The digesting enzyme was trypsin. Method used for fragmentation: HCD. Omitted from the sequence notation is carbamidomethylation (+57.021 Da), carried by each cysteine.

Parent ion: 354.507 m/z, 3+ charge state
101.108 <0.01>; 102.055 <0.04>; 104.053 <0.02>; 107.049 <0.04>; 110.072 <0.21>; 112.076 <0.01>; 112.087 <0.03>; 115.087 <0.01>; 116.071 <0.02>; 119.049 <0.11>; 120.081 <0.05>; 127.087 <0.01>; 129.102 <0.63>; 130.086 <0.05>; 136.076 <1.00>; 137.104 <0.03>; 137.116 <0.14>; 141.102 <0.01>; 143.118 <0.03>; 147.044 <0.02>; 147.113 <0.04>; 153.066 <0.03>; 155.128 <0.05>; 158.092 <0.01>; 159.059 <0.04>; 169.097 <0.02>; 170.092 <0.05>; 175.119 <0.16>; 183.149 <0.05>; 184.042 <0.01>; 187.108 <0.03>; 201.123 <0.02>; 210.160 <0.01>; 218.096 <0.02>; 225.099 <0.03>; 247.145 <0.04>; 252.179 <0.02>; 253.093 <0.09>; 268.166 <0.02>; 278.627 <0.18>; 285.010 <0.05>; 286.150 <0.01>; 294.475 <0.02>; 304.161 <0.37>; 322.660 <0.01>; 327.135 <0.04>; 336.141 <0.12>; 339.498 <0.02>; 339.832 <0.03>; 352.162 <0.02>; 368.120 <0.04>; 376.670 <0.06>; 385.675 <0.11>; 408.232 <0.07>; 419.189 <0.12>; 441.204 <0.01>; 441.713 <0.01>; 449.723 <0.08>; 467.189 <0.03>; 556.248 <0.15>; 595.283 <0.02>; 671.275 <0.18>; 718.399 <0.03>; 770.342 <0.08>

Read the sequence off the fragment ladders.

Precursor neutral mass is 1060.499 Da (m/z 354.507, charge state 3+).

y fragments, read from the C-terminus, starting with one water and one proton (19.018):
y1 175.119: +156.101 = R
y2 304.161: +129.042 = E
y3 419.189: +115.028 = D
y4 556.248: +137.059 = H
y5 671.275: +115.027 = D
y6 770.342: +99.067 = V
From the last y ion to the intact peptide (MH+): 291.16 = a gap (could be K + Y, in either order)

Combined: [291.16 Da]VDHDER. These steps give only the mass of each gap.

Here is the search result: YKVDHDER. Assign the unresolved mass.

291.16: YK, 291.158 by calculation
The whole peptide comes to 1060.494 Da, against 1060.499 measured.

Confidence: near certain, 99%
Annotation:
ion	m/z
imm. K	101.108
imm. E	102.055
imm. H	110.072
imm. R-NH3	112.087
imm. Y	136.076
y1-NH3	158.092
y1	175.119
int DH-CO	225.099
int DH	253.093
y4²⁺	278.627
y2-H2O	286.150
y2	304.161
y5-H2O²⁺	327.135
y5²⁺	336.141
int VDH	352.162
int DHD	368.120
y6-H2O²⁺	376.670
y6²⁺	385.675
y3	419.189
y7²⁺	449.723
int VDHD	467.189
y4	556.248
y5	671.275
y6	770.342